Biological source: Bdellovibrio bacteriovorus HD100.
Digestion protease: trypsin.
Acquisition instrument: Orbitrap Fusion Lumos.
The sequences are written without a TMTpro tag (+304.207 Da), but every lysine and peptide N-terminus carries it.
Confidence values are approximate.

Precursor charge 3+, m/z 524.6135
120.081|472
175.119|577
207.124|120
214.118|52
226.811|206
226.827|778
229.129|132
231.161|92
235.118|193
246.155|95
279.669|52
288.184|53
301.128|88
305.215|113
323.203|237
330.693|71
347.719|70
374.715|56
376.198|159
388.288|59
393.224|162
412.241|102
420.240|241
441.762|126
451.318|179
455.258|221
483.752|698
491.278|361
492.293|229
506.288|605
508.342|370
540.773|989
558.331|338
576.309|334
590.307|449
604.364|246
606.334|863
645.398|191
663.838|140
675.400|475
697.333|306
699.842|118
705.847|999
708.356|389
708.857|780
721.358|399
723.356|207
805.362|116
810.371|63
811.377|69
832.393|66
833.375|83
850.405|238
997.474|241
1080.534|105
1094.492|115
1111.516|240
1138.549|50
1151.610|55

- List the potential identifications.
  RNFEDNVFAR
Confidence: 99%

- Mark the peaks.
  175.119 [y1], 246.155 [y2], 393.224 [y3], 492.293 [y4], 606.334 [y5], 721.358 [y6], 850.405 [y7], 997.474 [y8], 1111.516 [y9], 231.161 [b1^2], 288.184 [b2^2], 483.752 [b5^2], 1080.534 [b6], 540.773 [b6^2], 590.307 [b7^2], 663.838 [b8^2], 229.129 [y2-NH3], 376.198 [y3-NH3], 832.393 [y7-H2O], 833.375 [y7-NH3], 1094.492 [y9-NH3], 558.331 [b2-NH3], 279.669 [b2-NH3^2], 214.118 [internal NV], 120.081 [F immonium], 305.215 [tag ion]

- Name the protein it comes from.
  DUF4340 domain-containing protein (Bd1026, Q6MP40), residues 138 to 147.

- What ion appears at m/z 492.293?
  Ion: y4. m/z: 492.293. Corresponds to the last 4 residues (VFAR), charge 1+.

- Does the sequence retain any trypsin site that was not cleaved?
  The missed-cleavage count is 1, with no cut after R1.